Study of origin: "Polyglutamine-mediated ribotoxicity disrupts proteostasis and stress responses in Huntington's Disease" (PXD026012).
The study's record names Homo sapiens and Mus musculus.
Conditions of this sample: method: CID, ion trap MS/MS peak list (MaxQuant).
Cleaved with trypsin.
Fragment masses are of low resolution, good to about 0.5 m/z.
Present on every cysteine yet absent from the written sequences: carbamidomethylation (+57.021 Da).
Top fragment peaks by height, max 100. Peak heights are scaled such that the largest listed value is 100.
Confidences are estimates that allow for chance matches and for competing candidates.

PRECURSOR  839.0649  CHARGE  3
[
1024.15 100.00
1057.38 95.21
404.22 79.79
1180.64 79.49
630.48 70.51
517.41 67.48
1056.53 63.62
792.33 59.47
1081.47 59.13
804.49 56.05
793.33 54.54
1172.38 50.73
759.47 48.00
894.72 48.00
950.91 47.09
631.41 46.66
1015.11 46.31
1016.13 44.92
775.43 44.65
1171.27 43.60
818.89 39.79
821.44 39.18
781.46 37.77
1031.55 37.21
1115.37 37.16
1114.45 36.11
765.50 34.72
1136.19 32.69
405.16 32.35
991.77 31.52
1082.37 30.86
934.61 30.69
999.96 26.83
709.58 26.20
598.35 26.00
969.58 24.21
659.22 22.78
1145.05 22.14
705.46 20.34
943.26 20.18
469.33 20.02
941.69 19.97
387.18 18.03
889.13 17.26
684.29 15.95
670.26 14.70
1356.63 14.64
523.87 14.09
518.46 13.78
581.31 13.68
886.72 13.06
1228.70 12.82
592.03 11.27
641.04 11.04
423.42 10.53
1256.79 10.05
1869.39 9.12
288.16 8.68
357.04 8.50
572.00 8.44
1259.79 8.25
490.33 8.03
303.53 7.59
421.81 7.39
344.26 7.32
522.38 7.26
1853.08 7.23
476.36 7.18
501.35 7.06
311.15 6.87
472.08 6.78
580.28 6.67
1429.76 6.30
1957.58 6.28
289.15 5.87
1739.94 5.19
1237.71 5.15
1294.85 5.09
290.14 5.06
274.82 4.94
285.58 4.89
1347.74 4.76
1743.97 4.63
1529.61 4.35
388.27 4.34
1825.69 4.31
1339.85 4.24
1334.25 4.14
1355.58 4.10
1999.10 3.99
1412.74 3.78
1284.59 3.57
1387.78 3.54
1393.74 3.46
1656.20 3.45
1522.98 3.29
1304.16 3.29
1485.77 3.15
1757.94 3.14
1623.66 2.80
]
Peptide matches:
- (+43.01)-IAQLEEELEEEQGNTELINDR - fair
Assignments: 404.22 y3, 517.41 y4, 630.48 y5, 759.47 y6, 1031.55 y9, 709.58 y12++, 894.72 y15++, 1024.15 y17++, 469.33 b4, 598.35 b5, 969.58 b8, 1356.63 b11, 943.26 b16++, 1999.10 b17, 999.96 b17++, 1056.53 b18++, 1171.27 b20++, 387.18 y3-NH3, 581.31 b5-NH3, 934.61 b16-H2O++, 388.27 y3-NH3 iso1, 518.46 y4 iso1